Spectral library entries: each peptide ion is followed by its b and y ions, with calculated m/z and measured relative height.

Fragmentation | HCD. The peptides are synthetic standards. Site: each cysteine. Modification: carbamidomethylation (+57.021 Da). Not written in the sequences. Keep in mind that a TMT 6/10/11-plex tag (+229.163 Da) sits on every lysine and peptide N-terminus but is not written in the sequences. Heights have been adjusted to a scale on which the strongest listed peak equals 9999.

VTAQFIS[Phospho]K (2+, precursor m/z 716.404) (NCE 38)
[329.239, 9999] b1
[376.276, 5200] y1
[430.286, 6201] b2
[501.323, 4699] b3
[629.382, 7997] b4
[776.450, 4499] b5
[889.534, 1200] b6

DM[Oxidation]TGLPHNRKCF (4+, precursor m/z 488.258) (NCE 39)
[166.086, 100] y1
[345.197, 2300] b1
[364.197, 700] y6+++
[396.548, 800] y7+++
[420.242, 100] y4++
[477.263, 1500] y5++
[492.233, 1200] b2
[545.793, 3300] y6++
[593.280, 400] b3
[594.319, 9999] y7++
[650.302, 3000] b4
[650.861, 500] y8++
[679.372, 500] y9++
[683.375, 200] y3
[763.386, 300] b5

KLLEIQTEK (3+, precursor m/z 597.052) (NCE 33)
[294.218, 700] b1++
[350.760, 2099] b2++
[367.716, 200] y4++
[376.276, 2099] y1
[407.302, 3300] b3++
[471.823, 9999] b4++
[505.318, 2199] y2
[528.365, 5400] b5++
[587.428, 400] b1
[592.394, 7099] b6++
[606.366, 6098] y3
[642.918, 1800] b7++
[700.512, 300] b2
[707.440, 1600] b8++
[734.425, 4399] y4
[813.596, 400] b3
[847.509, 2300] y5
[942.639, 1100] b4
[976.551, 1300] y6
[1055.723, 600] b5
[1089.635, 300] y7
[1183.781, 300] b6
[1202.719, 200] y8

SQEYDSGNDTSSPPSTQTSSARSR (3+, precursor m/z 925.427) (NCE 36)
[175.119, 900] y1
[245.148, 100] y4++
[262.151, 500] y2
[288.664, 100] y5++
[317.202, 800] b1
[332.180, 300] y6++
[382.704, 400] y7++
[445.261, 1100] b2
[446.733, 300] y8++
[489.289, 100] y4
[497.257, 400] y9++
[540.773, 200] y10++
[574.303, 2500] b3
[576.321, 100] y5
[589.300, 1000] y11++
[637.826, 7099] y12++
[663.353, 200] y6
[681.342, 1500] y13++
[724.858, 800] y14++
[737.367, 1800] b4
[764.401, 300] y7
[775.382, 9999] y15++
[832.895, 400] y16++
[852.394, 7001] b5
[889.917, 200] y17++
[892.460, 300] y8
[918.428, 400] y18++
[939.426, 1500] b6
[961.944, 7699] y19++
[993.507, 200] y9
[996.447, 1200] b7
[1019.457, 400] y20++
[1080.539, 300] y10
[1100.989, 1100] y21++
[1110.490, 1000] b8
[1165.510, 600] y22++
[1177.592, 1200] y11
[1225.517, 4799] b9
[1229.539, 400] y23++
[1257.065, 300] b22++
[1274.645, 1400] y12
[1300.581, 1000] b23++
[1326.565, 700] b10
[1361.677, 200] y13
[1413.597, 700] b11
[1448.709, 100] y14
[1500.629, 1400] b12
[1549.756, 300] y15

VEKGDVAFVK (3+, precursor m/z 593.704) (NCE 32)
[329.239, 500] b1
[376.276, 1200] y1
[408.273, 300] b3++
[436.784, 200] b4++
[458.281, 300] b2
[475.344, 800] y2
[494.297, 9999] b5++
[543.832, 1500] b6++
[579.350, 3000] b7++
[622.413, 900] y3
[652.884, 900] b8++
[661.416, 400] y8++
[693.450, 800] y4
[702.419, 600] b9++
[725.937, 600] y9++
[792.518, 2099] y5
[964.567, 100] y7